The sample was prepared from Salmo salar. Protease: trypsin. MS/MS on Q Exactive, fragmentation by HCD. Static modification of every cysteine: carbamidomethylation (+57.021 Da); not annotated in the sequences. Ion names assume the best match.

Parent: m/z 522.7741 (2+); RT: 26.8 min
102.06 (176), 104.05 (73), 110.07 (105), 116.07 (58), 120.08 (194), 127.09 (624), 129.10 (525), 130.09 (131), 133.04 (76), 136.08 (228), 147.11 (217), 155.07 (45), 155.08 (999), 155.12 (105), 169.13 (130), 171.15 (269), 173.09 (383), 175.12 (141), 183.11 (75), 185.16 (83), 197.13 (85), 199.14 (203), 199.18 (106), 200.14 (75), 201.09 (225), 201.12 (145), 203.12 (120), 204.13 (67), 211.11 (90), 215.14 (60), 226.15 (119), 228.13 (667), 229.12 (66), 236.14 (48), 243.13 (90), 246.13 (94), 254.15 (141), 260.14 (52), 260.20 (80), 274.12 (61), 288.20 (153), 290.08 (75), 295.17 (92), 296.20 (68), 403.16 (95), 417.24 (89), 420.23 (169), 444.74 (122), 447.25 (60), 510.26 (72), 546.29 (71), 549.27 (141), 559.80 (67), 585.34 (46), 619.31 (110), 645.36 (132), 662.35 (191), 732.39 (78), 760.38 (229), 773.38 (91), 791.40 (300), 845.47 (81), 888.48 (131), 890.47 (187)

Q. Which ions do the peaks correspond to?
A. y1 at 147.11; y2 at 260.20; y3 at 420.23; y4 at 549.27; y5 at 662.35; y6 at 791.40; y7 at 890.47; b2 at 155.08; b3 at 254.15; y1-H2O at 129.10; y1-NH3 at 130.09; y6-H2O at 773.38; b3-H2O at 236.14; a2 at 127.09; a3 at 226.15; int IEC at 403.16; imm. E at 102.06; imm. C(cam) at 133.04

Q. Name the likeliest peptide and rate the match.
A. GPVEIECLK [0.99]